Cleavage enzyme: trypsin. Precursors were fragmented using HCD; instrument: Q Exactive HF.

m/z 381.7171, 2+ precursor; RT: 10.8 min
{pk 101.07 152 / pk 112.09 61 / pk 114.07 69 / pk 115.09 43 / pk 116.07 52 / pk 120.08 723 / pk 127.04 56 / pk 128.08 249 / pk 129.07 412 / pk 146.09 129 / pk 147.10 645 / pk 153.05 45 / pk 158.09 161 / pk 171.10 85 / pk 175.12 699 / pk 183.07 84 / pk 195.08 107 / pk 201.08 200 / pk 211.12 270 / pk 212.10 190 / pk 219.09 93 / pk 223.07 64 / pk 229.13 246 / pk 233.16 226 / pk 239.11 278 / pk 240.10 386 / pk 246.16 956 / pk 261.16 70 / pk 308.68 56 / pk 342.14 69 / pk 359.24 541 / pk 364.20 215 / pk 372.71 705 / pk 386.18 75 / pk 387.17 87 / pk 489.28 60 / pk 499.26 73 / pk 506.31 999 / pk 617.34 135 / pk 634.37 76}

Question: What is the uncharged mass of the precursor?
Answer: M = (m/z − 1.00728) × 2 = 761.420 Da.

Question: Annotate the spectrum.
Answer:
m/z 506.31: y4
m/z 120.08: imm(F)
m/z 372.71: precursor-H2O^2
m/z 175.12: y1
m/z 359.24: y3
m/z 129.07: b2
m/z 239.11: b4-H2O
m/z 158.09: a3
m/z 101.07: a2
m/z 617.34: y6-NH3
m/z 634.37: y6
m/z 386.18: b5-H2O
m/z 112.09: imm(R-NH3)
m/z 489.28: y4-NH3

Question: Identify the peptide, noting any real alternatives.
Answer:
#1 GAGAFALR, probability 95%